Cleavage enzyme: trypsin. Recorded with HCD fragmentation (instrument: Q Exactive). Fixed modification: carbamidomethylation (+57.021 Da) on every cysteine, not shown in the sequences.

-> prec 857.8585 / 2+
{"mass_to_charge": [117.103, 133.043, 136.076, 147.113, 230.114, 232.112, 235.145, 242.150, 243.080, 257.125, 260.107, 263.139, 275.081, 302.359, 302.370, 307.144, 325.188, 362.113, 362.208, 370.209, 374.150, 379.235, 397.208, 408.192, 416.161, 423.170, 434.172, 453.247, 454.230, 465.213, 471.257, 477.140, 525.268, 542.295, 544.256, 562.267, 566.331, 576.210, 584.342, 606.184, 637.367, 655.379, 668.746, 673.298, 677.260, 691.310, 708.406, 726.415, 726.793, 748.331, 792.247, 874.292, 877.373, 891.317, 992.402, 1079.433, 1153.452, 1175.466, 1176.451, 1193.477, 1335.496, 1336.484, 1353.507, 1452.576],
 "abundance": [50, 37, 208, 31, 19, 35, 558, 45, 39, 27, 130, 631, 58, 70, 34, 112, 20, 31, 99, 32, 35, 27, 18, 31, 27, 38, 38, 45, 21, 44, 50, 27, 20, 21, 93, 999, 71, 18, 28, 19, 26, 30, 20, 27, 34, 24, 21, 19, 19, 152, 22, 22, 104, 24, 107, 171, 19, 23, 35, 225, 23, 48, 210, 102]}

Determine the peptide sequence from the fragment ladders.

The uncharged mass of the precursor at m/z 857.8585 (2+) is 1713.702 Da.

y series from the C-terminal end, starting value H2O + H+ (19.018):
y1 147.113: +128.095 = K
y2 307.144: +160.031 = C(+57.02)
y3 408.192: +101.048 = T
y4 465.213: +57.021 = G
y5 562.267: +97.054 = P
y6 691.310: +129.043 = E
y7 748.331: +57.021 = G
y8 877.373: +129.042 = E
y9 992.402: +115.029 = D
y10 1079.433: +87.031 = S
y11 1193.477: +114.044 = N
y12 1353.507: +160.030 = C(+57.02)
y13 1452.576: +99.069 = V
The gap from the last y ion to the whole peptide (MH+) is 262.13, which corresponds to a gap that could be V + Y

With a proton (1.007) as the starting point, the b ladder from the N-terminus reads:
b2 263.139: +262.132 = a gap that could be V + Y
b3 362.208: +99.069 = V
b ion 1153.452: +791.244 = a stretch that the mass alone does not identify

That gives [gap 262.132]VCNSDEGEPGTCK; these steps do not settle the rest.

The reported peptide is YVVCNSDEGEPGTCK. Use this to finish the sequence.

YV accounts for the 262.132 gap (calc. 262.132).
Calculated mass 1713.697 Da; observed 1713.702 Da.

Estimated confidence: near certain
Peak identities: 562.27 y5, 263.14 b2, 235.15 a2, 1193.48 y11, 1353.51 y12, 136.08 immonium Y, 1079.43 y10, 748.33 y7, 260.11 int VC, 307.14 y2, 992.40 y9, 877.37 y8, 1452.58 y13, 362.21 b3, 544.26 y5-H2O, 275.08 int CN, 1336.48 y12-NH3, 465.21 y4, 133.04 immonium C(cam), 1176.45 y11-NH3, 374.15 int VCN, 232.11 int VC-CO, 677.26 y12++, 362.11 int CNS, 408.19 y3, 147.11 y1, 416.16 int PGTC, 673.30 y6-H2O, 477.14 int CNSD, 691.31 y6, 1175.47 y11-H2O, 1335.50 y12-H2O, 668.75 y12-NH3++, 1153.45 b10, 726.79 y13++